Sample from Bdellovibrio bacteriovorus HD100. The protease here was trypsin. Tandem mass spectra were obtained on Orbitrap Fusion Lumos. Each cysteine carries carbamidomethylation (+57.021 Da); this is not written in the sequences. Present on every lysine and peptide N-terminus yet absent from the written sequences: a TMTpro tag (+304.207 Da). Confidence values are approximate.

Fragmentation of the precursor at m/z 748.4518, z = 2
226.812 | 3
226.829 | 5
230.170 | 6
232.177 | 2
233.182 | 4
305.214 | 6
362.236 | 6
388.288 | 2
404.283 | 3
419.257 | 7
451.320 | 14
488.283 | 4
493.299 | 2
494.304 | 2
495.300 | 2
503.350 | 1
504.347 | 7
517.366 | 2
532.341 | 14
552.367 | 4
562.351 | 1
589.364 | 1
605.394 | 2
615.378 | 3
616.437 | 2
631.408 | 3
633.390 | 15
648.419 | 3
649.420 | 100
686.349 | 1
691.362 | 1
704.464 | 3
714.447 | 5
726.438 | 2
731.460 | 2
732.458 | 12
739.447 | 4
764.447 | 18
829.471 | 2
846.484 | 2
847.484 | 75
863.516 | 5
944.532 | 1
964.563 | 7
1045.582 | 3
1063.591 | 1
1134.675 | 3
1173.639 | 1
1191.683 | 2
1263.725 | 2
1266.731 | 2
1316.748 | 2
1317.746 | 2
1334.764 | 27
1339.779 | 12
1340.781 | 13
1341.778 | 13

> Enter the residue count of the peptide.
It has 9 residues.

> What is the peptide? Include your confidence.
GGITVDPTK, 0.99

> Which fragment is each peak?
{"tag ion": 305.214, "b1": 362.236, "b2": 419.257, "y1": 451.320, "a3": 504.347, "b3": 532.341, "y2": 552.367, "a4": 605.394, "b4-18": 615.378, "y3-18": 631.408, "b4": 633.390, "y3": 649.420, "a5": 704.464, "b5-18": 714.447, "b5": 732.458, "prec-18^2+": 739.447, "y4": 764.447, "b6-18": 829.471, "y5-17": 846.484, "b6": 847.484, "y5": 863.516, "b7": 944.532, "y6": 964.563, "b8": 1045.582, "y8": 1134.675}

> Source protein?
Glutamate dehydrogenase (Bd0717, Q6MPX2), residues 113 to 121.